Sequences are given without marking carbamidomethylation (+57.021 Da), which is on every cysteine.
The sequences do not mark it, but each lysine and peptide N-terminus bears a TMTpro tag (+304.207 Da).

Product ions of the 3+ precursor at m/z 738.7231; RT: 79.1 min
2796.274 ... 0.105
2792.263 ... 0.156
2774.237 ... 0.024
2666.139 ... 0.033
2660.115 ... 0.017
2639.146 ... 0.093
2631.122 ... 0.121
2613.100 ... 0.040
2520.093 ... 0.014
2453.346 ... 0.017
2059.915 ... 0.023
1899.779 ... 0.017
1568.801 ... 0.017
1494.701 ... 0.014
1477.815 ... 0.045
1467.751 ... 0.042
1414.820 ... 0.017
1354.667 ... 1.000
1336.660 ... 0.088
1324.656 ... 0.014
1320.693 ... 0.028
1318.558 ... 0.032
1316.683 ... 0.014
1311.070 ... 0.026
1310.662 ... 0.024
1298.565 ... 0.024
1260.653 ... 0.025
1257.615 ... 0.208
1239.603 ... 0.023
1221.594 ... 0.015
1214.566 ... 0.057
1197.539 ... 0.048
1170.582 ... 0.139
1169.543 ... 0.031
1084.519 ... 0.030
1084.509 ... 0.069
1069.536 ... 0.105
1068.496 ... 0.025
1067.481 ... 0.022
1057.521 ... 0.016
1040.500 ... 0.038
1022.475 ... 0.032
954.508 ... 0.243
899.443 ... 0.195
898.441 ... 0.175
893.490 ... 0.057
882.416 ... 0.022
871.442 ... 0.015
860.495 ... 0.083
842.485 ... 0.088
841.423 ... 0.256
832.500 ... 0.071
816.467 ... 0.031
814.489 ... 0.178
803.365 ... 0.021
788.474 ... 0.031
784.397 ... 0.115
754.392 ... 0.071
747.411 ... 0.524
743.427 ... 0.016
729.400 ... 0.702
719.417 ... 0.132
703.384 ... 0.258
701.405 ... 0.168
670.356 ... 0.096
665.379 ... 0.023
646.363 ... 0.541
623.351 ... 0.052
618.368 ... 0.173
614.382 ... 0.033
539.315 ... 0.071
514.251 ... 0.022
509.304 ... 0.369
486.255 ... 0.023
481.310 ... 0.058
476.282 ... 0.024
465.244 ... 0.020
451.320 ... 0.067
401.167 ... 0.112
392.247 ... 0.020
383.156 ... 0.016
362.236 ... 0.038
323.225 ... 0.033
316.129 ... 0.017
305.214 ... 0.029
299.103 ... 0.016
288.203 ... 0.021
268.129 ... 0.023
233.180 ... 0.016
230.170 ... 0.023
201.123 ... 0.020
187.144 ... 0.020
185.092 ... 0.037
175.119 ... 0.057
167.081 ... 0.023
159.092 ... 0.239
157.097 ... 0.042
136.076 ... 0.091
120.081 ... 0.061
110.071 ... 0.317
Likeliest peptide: GFHTIPSTDISMFTLSR
Assignment confidence: 99%
Modified residues: only the fixed ones
Chemical formula: C93[13C]7H157N23[15N]2O29S
Theoretical neutral mass: 2213.1475 Da
Error: -0.0 ppm
Backbone bonds with an ion: 14 of 16
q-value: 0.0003
Protein: Voltage-dependent calcium channel gamma-3 subunit (Cacng3, Q8VHX0)
Taxon: Rattus norvegicus
Observed mass: 2213.147 Da
Explained peaks: [(1354.667, "y12"), (729.400, "b4-H2O"), (646.363, "b3"), (747.411, "b4"), (509.304, "b2"), (110.071, "H immonium"), (841.423, "y7"), (954.508, "y8"), (1257.615, "y11"), (618.368, "a3"), (1170.582, "y10"), (719.417, "a4"), (401.167, "int. PSTD"), (1069.536, "y9"), (842.485, "b5-H2O"), (1336.660, "y12-H2O"), (860.495, "b5"), (754.392, "y6"), (832.500, "a5"), (120.081, "F immonium"), (481.310, "a2"), (175.119, "y1"), (623.351, "y5"), (1467.751, "y13"), (157.097, "int. PS-CO"), (362.236, "b1"), (185.092, "int. PS"), (305.214, "cleaved tag"), (1260.653, "b9"), (476.282, "y4"), (167.081, "int. PS-H2O"), (1239.603, "y11-H2O"), (514.251, "int. PSTDI"), (201.123, "int. IS"), (1568.801, "y14")]

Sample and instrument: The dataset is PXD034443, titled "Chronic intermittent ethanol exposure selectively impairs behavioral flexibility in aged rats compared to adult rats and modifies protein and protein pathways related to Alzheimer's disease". The sample derives from Rattus norvegicus. Sample conditions: material: hippocampus; time: aged (70 weeks old at start); tmt mix: ethanol gavage and water gavage rats; fraction: 13. Protease: trypsin. Instrument = Q Exactive HF.